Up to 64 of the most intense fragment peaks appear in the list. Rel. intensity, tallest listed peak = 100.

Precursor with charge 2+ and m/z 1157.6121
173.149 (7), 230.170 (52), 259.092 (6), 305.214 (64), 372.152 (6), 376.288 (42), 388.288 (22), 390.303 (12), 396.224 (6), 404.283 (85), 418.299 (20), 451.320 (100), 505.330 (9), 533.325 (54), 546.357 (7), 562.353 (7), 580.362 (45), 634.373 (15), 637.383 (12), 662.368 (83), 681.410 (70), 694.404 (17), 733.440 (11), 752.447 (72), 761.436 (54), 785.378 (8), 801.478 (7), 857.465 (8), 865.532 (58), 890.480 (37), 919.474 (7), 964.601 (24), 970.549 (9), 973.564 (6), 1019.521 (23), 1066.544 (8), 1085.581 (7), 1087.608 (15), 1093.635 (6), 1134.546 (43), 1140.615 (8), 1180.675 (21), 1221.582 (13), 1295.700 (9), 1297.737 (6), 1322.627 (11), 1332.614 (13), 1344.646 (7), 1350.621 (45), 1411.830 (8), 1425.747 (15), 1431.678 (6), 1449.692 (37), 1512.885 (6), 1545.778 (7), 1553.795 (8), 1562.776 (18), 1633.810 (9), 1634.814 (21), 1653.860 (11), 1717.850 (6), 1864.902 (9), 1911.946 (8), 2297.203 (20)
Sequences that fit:
1. [TMTpro]-VEEVEEDSEVLATEK[TMTpro] 99%
Precursor mass error: +0.5 ppm | Matched intensity: 75% | Cleavages seen: 14 of 14 | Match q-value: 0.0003 | Protein: A-kinase anchor protein 12 (Akap12, Q9WTQ5) | Taxon: Mus musculus | Precursor neutral mass: 2313.210 Da | Order not fixed by the main ion series: none
Assignments:
259.092  EE internal
305.214  tag ion
376.288  a(1)
404.283  b(1)
451.320  y(1)
505.330  a(2)
533.325  b(2)
562.353  y(2)-H2O
580.362  y(2)
634.373  a(3)
662.368  b(3)
681.410  y(3)
733.440  a(4)
752.447  y(4)
761.436  b(4)
865.532  y(5)
890.480  b(5)
964.601  y(6)
1019.521  b(6)
1093.635  y(7)
1134.546  b(7)
1180.675  y(8)
1221.582  b(8)
1295.700  y(9)
1322.627  a(9)
1332.614  b(9)-H2O
1350.621  b(9)
1431.678  b(10)-H2O
1449.692  b(10)
1553.795  y(11)
1562.776  b(11)
1633.810  b(12)

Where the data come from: The sample analysed here came from Mus musculus. For digestion, trypsin was used. Tandem mass spectra were obtained on Orbitrap Fusion Lumos.